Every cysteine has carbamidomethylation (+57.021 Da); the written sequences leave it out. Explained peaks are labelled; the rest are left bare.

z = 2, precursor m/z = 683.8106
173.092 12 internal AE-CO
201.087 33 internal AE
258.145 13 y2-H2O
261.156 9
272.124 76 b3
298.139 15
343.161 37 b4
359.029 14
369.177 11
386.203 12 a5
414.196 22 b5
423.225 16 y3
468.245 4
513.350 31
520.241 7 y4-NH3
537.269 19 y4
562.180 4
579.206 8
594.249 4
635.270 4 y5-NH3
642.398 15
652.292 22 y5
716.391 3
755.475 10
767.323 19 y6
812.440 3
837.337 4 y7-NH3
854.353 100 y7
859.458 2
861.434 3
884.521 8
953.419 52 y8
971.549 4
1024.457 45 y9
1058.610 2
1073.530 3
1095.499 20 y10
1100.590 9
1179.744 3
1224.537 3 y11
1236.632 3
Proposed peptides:
  AAEAAVSDDNFEK [very high, 99%]
Mods: none; Formula: C57H87N15O24; Calculated mass: 1365.6048 Da; Mass error: +1.3 ppm; Backbone bonds with an ion: 9 of 12; Protein match: Albumin 2 (alb2, Q03156); Residues: 415-427; Protein's organism: Salmo salar; Neutral mass: 1365.607 Da; Termini: one end was not made by the enzyme; Order taken from the database: F11-K13

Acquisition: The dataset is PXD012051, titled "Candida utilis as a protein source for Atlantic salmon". In terms of species, the sample is from Salmo salar. Sample conditions: material: blood plasma. Enzymatic digestion was performed using trypsin. The measurements were made on Q Exactive.